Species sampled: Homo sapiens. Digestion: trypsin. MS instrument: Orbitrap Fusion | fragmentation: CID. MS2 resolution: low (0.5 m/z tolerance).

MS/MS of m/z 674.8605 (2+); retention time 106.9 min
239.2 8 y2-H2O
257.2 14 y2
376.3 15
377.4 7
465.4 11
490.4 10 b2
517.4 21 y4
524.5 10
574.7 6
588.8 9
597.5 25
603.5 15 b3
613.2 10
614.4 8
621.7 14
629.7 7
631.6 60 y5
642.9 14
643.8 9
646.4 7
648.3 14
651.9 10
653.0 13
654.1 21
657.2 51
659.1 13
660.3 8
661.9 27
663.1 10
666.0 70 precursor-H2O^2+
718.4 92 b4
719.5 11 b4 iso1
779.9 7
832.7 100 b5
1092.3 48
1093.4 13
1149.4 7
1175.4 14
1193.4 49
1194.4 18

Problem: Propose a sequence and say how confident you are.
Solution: [TMT6plex]-FLLDNPYTH (very high)